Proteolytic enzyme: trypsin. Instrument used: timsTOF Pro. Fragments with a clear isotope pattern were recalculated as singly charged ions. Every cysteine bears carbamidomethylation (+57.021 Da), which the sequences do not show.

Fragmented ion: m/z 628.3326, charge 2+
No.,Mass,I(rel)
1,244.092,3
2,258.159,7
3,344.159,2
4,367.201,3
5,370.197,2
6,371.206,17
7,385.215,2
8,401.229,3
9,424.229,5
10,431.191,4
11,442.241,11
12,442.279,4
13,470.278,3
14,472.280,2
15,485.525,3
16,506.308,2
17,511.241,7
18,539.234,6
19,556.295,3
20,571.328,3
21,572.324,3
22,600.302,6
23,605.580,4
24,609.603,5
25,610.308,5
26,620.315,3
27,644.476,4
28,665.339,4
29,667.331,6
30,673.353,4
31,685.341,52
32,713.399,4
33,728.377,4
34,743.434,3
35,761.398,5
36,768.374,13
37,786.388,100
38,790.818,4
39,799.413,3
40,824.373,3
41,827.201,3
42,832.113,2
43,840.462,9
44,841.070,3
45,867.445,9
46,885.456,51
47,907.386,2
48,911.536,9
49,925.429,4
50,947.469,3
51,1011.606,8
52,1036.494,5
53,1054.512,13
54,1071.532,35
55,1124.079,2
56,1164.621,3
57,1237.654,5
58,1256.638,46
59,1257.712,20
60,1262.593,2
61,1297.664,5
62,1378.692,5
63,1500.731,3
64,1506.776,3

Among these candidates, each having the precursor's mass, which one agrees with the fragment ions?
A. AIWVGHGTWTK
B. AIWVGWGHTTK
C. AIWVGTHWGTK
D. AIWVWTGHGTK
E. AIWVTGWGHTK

Result: E, AIWVTGWGHTK.

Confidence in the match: 99%
Peak annotations: 371.206 b3 | 385.215 y3 | 424.229 y4-H2O | 442.241 y4 | 442.279 a4 | 470.278 b4 | 571.328 b5 | 610.308 y5-H2O | 667.331 y6-H2O | 685.341 y6 | 768.374 y7-H2O | 786.388 y7 | 867.445 y8-H2O | 885.456 y8 | 1054.512 y9-NH3 | 1071.532 y9